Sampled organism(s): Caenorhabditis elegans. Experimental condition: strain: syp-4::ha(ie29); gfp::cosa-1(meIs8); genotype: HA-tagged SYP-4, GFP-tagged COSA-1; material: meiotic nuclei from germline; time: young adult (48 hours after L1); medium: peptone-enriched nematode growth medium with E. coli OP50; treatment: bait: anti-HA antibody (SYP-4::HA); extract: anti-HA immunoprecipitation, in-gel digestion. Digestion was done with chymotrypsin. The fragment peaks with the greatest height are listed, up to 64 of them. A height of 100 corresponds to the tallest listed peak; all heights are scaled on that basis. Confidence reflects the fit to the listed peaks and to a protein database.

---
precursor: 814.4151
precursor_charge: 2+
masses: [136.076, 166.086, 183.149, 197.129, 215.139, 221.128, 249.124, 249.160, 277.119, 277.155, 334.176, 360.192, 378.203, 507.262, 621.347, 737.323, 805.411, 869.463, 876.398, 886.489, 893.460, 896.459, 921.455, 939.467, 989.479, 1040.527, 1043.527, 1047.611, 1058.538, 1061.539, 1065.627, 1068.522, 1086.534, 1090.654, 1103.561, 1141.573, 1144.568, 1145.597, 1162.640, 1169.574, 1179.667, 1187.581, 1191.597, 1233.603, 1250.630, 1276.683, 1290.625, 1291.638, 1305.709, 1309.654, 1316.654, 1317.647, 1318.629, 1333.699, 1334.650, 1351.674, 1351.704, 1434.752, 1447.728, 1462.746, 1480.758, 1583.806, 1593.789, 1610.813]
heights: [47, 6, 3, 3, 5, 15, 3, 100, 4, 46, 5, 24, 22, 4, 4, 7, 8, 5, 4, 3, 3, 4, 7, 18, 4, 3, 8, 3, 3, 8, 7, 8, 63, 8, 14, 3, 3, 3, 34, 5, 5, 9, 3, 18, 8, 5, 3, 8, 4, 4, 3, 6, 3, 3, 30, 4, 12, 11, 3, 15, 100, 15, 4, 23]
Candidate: YITFPIRRDNGEF - 0.99
Modifications: none | Elemental formula: C75H110N20O21 | Monoisotopic mass: 1626.8154 Da | Bond coverage: 9 of 12 | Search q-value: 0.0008 | Source protein: Glutamate dehydrogenase (gdh-1, Q23621) | Position in protein: 95-107 | Neutral mass: 1626.816 Da | Order taken from the database: Y1-I2, P5-R7
Fragment annotation: 249.160 a2; 1086.534 y9-NH3; 136.076 imm Y; 277.155 b2; 1162.640 b9; 1334.650 y11-NH3; 360.192 b3-H2O; 378.203 b3; 1233.603 y10-NH3; 221.128 int TF-CO; 1462.746 b12; 1103.561 y9; 1434.752 a12; 1250.630 y10; 805.411 precursor-H2O++; 737.323 y6; 166.086 y1; 215.139 int IT; 1276.683 b10; 989.479 y8-NH3; 1351.674 y11; 277.119 y2-H2O; 876.398 y7-NH3; 507.262 b4-H2O; 1305.709 a11; 1447.728 y12-NH3; 1047.611 b8; 197.129 int IT-H2O; 249.124 int TF; 1333.699 b11